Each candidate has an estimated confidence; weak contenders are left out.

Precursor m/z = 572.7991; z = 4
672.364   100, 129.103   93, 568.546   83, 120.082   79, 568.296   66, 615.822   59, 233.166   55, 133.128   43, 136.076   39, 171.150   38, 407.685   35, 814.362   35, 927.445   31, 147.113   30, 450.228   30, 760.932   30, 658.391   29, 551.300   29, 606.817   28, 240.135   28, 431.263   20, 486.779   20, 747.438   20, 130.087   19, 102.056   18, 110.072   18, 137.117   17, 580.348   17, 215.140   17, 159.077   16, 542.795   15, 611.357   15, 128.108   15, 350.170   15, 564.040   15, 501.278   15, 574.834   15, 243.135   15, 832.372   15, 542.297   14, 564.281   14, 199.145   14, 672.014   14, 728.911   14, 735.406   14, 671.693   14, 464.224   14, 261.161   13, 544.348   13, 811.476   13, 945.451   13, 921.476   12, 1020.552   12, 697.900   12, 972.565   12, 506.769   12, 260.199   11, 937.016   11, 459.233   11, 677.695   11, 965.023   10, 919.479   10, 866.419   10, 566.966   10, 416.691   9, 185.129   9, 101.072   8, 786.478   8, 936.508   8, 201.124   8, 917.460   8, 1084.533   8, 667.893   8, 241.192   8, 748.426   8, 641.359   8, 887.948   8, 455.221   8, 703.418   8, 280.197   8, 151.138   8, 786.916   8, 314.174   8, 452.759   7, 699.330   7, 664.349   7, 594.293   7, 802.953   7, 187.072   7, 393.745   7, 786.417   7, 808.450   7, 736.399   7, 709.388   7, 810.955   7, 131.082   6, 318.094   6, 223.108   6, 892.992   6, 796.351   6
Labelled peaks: 147.113 = y1 +K | 260.199 = y2 +I | 431.263 = y4 +GN | 544.348 = y5 +L | 658.391 = y6 +N | 786.478 = y7 +K | 393.745 = y7(2+) | 972.565 = y9 +GE | 486.779 = y9(2+) | 551.300 = y10(2+) +E | 615.822 = y11(2+) +E | 672.364 = y12(2+) +L | 728.911 = y13(2+) +I | 786.417 = y14(2+) +D | 832.372 = b7 | 416.691 = b7(2+) | 945.451 = b8 +I | 594.293 = b10(2+) +LE | 129.103 = y1-H2O | 130.087 = y1-NH3 | 641.359 = y6-NH3 | 542.297 = y10-H2O(2+) | 542.795 = y10-NH3(2+) | 606.817 = y11-H2O(2+) | 240.135 = b2-H2O | 699.330 = b6-H2O | 350.170 = b6-H2O(2+) | 814.362 = b7-H2O | 407.685 = b7-H2O(2+) | 927.445 = b8-H2O | 464.224 = b8-H2O(2+) | 102.056 = a1 | 917.460 = a8 | 568.296 = precursor-H2O(4+) | 568.546 = precursor-NH3(4+) | 159.077 = EG-CO internal | 187.072 = EG internal | 215.140 = LE-CO internal | 243.135 = LE internal | 318.094 = SDD internal | 786.916 = y14(2+) 13C
Peptide call: EKEKSDDILEEGEKNLGNIK (almost certain, 99%)
Modified residues: none; Bond coverage: 12 of 19; Order taken from the database: E1-D6, G12-E13, G17-N18

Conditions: Species sampled: Homo sapiens. Experimental condition: extract: whole proteome; method: triplex SILAC (light/medium/heavy), basic reversed-phase fractionation, Q Exactive; silac mix: light DMSO, medium lenalidomide 1 uM, heavy lenalidomide 10 uM; fraction: 14. Protease: trypsin. Precursors were fragmented using HCD.